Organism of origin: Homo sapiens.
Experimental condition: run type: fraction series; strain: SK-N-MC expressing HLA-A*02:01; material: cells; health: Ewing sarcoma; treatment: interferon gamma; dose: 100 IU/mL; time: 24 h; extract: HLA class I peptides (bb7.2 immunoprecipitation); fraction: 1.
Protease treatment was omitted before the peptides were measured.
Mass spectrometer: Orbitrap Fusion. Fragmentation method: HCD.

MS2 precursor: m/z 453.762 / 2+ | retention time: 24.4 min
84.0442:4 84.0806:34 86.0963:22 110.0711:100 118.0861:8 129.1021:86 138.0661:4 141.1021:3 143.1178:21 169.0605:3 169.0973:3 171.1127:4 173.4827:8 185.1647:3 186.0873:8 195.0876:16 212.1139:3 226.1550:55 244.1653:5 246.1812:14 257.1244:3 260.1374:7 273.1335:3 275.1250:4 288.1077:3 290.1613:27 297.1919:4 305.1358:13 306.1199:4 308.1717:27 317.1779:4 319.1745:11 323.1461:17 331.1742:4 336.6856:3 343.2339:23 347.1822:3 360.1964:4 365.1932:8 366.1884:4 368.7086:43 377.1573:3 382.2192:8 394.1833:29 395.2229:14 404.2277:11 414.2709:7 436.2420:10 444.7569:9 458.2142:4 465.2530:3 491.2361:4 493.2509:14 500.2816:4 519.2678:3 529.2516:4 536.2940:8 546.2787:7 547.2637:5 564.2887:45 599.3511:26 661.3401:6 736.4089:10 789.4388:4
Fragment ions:
m/z 118.0861: y1+ +V
m/z 246.1812: y2+ +K
m/z 343.2339: y3+ +P
m/z 414.2709: y4+ +A
m/z 599.3511: y6+ +GQ
m/z 736.4089: y7+ +H
m/z 368.7086: y7++
m/z 171.1127: b2+ +GL
m/z 308.1717: b3+ +H
m/z 365.1932: b4+ +G
m/z 493.2509: b5+ +Q
m/z 564.2887: b6+ +A
m/z 661.3401: b7+ +P
m/z 331.1742: b7++
m/z 789.4388: b8+ +K
m/z 395.2229: b8++
m/z 360.1964: y7-NH3++
m/z 290.1613: b3-H2O+
m/z 347.1822: b4-H2O+
m/z 546.2787: b6-H2O+
m/z 547.2637: b6-NH3+
m/z 143.1178: a2+
m/z 465.2530: a5+
m/z 536.2940: a6+
m/z 444.7569: precursor-H2O++
m/z 141.1021: int(AP-CO)
m/z 169.0973: int(AP)
m/z 186.0873: int(GQ)
m/z 195.0876: int(HG)
m/z 226.1550: int(PK)
m/z 257.1244: int(GQA)
m/z 297.1919: int(APK)
m/z 323.1461: int(HGQ)
m/z 394.1833: int(HGQA)
m/z 84.0442: immonium Q-NH3
m/z 84.0806: immonium K-NH3
m/z 86.0963: immonium L/I
m/z 110.0711: immonium H
Best match: GLHGQAPKV, almost certain, 99%
Modifications: none
Theoretical neutral mass: 905.5083 Da
Explained intensity: 75%
Measured neutral mass: 905.509 Da